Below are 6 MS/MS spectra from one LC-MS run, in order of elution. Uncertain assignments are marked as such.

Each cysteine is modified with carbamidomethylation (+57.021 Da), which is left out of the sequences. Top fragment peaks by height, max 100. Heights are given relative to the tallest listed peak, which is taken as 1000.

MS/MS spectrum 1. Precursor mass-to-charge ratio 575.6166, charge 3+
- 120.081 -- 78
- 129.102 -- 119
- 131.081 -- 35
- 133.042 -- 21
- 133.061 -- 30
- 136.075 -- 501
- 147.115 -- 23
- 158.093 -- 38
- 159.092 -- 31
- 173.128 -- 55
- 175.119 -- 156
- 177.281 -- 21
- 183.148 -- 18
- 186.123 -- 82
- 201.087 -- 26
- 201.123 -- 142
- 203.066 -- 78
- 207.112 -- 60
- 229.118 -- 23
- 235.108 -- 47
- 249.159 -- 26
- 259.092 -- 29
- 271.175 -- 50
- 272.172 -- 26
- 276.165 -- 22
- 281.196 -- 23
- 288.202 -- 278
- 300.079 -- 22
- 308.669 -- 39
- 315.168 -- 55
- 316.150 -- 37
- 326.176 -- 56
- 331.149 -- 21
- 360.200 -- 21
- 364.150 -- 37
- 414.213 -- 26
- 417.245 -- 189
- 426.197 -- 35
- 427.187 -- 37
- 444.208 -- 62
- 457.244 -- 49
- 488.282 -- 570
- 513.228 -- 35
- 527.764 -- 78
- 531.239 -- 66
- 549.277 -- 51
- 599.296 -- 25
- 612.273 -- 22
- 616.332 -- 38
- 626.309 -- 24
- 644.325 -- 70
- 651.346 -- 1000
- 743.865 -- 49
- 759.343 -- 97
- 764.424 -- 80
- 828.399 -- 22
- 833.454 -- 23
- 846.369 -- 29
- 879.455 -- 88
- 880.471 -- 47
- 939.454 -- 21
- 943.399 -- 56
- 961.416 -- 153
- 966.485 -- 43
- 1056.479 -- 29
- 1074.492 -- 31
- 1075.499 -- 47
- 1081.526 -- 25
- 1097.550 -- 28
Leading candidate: GKEESLDSDLYAELR
Match confidence: very high
Alternatives: none in contention
Backbone bonds with an ion: 13 of 14
Precursor neutral mass: 1723.828 Da
Fragment assignments:
651.346	y5
488.282	y4
136.075	imm(Y)
288.202	y2
417.245	y3
175.119	y1
961.416	b9
201.123	internal-SL
759.343	b7
879.455	y7
186.123	b2
764.424	y6
203.066	internal-DS
644.325	b6
531.239	b5
444.208	b4
207.112	internal-YA-CO
943.399	b9-H2O
326.176	y5^2
173.128	internal-SL-CO
315.168	b3
271.175	y2-NH3
235.108	internal-YA
966.485	y8
616.332	a6
158.093	y1-NH3
364.150	internal-YAE
316.150	internal-SLD
426.197	b4-H2O
513.228	b5-H2O
1074.492	b10
259.092	internal-EE
1056.479	b10-H2O
201.087	internal-AE
626.309	b6-H2O
229.118	internal-LD

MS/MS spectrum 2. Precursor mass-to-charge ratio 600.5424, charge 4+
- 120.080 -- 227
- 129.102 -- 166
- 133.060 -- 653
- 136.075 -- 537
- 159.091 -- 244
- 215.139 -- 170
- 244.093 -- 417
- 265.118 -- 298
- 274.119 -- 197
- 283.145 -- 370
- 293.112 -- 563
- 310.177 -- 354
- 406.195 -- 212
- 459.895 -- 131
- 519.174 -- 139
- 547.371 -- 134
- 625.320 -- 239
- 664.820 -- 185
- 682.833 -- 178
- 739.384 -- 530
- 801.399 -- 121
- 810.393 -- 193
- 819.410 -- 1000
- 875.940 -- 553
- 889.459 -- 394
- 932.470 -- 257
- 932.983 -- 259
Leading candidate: DQYELLCLDNTRKPVDEYK
Match confidence: high
Alternatives: none in contention
Backbone bonds with an ion: 8 of 18
Precursor neutral mass: 2398.140 Da
Fragment assignments:
819.410	y13^2
293.112	internal-YE
875.940	y14^2
136.075	imm(Y)
739.384	y12^2
244.093	b2
310.177	y2
265.118	internal-YE-CO
932.470	y15^2
625.320	y10^2
406.195	internal-YEL
274.119	internal-LC
810.393	y13-H2O^2
682.833	y11^2
129.102	y1-H2O
519.174	b4-NH3

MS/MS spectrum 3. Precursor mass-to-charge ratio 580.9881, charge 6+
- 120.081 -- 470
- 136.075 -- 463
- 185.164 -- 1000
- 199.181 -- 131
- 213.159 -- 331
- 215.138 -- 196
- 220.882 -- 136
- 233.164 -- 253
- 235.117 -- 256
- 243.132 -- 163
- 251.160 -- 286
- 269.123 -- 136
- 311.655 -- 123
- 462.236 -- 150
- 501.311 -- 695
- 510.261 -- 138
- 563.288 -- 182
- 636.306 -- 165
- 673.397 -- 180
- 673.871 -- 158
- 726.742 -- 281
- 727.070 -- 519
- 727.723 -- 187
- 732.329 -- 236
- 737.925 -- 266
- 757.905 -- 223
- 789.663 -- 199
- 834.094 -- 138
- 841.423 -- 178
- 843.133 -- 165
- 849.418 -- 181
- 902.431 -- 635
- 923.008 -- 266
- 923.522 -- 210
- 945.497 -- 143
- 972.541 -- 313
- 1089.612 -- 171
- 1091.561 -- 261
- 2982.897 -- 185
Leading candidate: VILGAHQEVNLEPHVQEIEVSRLFLEPTRK
Match confidence: low
Alternatives: none in contention
Precursor neutral mass: 3479.885 Da
Fragment assignments:
185.164	a2
501.311	y4
727.070	y18^3+i
120.081	imm(F)
213.159	b2
972.541	y16^2
251.160	y4^2
726.742	y18^3
737.925	y12^2
923.008	y15^2
235.117	internal-PH
215.138	internal-LE-CO
673.397	y11^2
1089.612	y18^2
243.132	internal-LE

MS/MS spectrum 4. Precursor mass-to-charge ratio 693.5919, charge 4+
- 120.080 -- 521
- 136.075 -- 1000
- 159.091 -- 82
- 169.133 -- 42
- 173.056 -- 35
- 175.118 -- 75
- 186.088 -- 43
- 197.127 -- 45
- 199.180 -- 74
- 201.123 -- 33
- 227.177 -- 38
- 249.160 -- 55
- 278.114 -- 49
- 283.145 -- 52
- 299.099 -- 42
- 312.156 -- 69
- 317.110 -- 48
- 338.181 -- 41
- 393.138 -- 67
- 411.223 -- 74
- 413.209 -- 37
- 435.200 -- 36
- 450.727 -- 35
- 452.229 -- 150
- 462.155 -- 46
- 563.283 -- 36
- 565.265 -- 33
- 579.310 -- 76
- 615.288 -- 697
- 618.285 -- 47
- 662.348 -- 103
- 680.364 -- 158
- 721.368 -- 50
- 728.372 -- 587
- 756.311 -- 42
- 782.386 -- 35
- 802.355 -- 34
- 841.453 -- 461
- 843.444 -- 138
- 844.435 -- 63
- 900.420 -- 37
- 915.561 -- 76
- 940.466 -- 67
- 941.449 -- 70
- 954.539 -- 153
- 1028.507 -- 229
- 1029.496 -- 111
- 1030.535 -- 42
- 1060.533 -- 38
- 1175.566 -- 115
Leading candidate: VPVDPATYGQFYGGDSYIILYNYR
Match confidence: very high
Alternatives: none in contention
Backbone bonds with an ion: 13 of 23
Precursor neutral mass: 2770.338 Da
Fragment assignments:
136.075	imm(Y)
615.288	y4
728.372	y5
120.080	imm(F)
841.453	y6
1028.507	b10
680.364	b7
954.539	y7
452.229	y3
1175.566	b11
662.348	b7-H2O
579.310	b6
175.118	y1
411.223	b4
199.180	internal-II-CO
312.156	internal-PVD
393.138	internal-YGGD
278.114	internal-YN
317.110	internal-GGDS
618.285	internal-PATYGQ
197.127	b2
186.088	internal-GQ
169.133	a2
338.181	y2
227.177	internal-II
435.200	y3-NH3
173.056	internal-GD

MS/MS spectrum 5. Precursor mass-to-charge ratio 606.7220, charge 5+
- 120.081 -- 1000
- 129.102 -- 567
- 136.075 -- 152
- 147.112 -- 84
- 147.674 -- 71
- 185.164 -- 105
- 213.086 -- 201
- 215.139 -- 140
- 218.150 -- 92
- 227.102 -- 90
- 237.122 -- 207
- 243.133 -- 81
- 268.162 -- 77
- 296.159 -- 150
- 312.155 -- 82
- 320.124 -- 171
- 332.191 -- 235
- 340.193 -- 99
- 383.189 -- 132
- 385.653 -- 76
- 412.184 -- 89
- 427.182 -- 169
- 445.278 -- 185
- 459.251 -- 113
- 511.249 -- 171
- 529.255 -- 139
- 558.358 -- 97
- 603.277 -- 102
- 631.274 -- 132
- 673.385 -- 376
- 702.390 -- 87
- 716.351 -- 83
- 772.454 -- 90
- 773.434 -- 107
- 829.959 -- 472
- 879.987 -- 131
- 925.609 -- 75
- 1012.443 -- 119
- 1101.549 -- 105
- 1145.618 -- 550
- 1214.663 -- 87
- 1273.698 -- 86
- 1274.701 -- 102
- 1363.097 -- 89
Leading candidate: ELASQPDVDGFLVGGASLKPEFVDIINAK
Match confidence: high
Alternatives: none in contention
Backbone bonds with an ion: 13 of 28
Precursor neutral mass: 3028.574 Da
Fragment assignments:
120.081	imm(F)
129.102	y1-H2O
1145.618	y10
829.959	y16^2
673.385	y6
332.191	y3
213.086	internal-PD
445.278	y4
320.124	internal-DGF
511.249	b5-H2O
427.182	internal-PDVD
296.159	b3-H2O
215.139	a2
529.255	b5
631.274	internal-PDVDGF
383.189	b4-H2O
1012.443	b10
1274.701	y11+i
558.358	y5
218.150	y2
772.454	y7
227.102	internal-PE
1273.698	y11
147.112	y1
312.155	internal-PDV
243.133	b2

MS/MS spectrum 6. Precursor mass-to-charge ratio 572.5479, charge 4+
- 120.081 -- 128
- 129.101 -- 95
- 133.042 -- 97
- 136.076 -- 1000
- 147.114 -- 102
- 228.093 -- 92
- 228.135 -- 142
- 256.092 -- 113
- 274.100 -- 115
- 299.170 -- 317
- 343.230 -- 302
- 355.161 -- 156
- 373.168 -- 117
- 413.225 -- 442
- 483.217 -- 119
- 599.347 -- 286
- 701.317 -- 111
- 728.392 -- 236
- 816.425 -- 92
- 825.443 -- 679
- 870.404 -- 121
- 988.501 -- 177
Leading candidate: DGTVLCELINALYPEGQAPVK
Match confidence: high
Alternatives: none in contention
Backbone bonds with an ion: 8 of 20
Precursor neutral mass: 2286.162 Da
Fragment assignments:
136.076	imm(Y)
825.443	y8
413.225	y8^2
299.170	internal-INA
343.230	y3
599.347	y6
728.392	y7
988.501	y9
355.161	b4-H2O
228.135	internal-IN
870.404	b8-H2O
483.217	internal-PEGQA
373.168	b4
274.100	b3
256.092	b3-H2O
147.114	y1
133.042	imm(C(cam))
129.101	y1-H2O

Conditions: The sample under study is from Homo sapiens. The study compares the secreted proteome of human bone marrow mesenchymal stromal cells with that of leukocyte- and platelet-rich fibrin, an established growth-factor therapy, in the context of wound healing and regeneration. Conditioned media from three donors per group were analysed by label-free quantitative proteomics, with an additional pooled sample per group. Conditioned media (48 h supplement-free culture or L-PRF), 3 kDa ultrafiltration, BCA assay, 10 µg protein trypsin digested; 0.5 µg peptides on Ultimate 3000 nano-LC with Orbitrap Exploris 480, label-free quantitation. Conditions of this sample: material: L-PRF conditioned medium; extract: conditioned medium, 3 kDa ultrafiltration. Enzyme used for proteolysis: trypsin. Note that fragmentation was by HCD.